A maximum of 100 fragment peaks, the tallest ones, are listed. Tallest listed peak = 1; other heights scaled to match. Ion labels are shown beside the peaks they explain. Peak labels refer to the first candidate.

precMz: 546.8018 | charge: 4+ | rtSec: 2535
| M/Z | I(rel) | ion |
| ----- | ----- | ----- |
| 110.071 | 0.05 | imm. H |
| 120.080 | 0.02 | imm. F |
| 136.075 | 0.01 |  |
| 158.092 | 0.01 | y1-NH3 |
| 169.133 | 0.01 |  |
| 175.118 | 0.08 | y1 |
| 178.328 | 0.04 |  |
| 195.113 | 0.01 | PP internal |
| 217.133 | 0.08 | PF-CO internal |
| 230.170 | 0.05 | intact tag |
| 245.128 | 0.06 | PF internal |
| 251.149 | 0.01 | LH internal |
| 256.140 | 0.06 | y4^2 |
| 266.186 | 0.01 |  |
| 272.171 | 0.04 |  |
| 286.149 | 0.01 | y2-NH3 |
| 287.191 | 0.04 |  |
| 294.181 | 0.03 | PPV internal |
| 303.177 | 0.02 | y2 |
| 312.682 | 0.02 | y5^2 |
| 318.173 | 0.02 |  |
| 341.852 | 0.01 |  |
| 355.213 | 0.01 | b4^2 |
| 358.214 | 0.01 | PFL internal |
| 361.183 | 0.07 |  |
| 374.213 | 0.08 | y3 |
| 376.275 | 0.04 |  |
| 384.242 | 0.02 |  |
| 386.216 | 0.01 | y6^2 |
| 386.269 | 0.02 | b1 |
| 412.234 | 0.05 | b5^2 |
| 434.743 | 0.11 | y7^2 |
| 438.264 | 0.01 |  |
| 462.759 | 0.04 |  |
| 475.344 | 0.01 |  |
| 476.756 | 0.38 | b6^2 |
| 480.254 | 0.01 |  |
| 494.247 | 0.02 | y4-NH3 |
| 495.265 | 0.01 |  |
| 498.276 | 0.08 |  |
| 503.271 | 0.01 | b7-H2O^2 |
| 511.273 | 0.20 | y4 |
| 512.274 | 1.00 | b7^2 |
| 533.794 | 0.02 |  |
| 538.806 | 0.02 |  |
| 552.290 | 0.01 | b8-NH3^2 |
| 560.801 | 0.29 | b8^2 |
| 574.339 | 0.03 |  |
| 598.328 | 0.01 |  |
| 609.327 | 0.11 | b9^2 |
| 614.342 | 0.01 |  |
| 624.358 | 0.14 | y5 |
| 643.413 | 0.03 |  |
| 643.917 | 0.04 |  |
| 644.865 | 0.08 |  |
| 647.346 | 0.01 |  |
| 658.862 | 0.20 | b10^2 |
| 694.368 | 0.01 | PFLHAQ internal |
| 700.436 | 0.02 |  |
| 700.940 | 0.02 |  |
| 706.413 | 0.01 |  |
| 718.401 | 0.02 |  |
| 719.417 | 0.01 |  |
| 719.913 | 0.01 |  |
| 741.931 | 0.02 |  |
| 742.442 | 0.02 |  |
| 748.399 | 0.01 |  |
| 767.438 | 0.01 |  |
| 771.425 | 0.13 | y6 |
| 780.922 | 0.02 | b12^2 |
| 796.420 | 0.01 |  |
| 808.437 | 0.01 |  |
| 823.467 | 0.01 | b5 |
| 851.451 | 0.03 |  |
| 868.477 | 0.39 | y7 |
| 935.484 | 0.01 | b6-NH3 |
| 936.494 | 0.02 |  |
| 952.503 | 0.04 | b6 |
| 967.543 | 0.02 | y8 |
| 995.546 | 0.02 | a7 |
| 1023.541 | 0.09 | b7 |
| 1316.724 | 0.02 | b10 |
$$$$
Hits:
* [TMT6plex]-RPPENEAPPVPFLHAQR (confident)
Modifications: a TMT 6/10/11-plex tag on the N-terminus
Precursor mass error: -1.0 ppm
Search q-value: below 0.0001
Order taken from the database: P2-E4

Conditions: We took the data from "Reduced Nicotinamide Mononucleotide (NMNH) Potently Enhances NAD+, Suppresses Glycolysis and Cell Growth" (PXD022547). The analysed material came from Homo sapiens. Sample details: material: cultured cells. The peptides come from proteins digested with trypsin. Fragmentation by HCD; spectra measured on Orbitrap Fusion Lumos.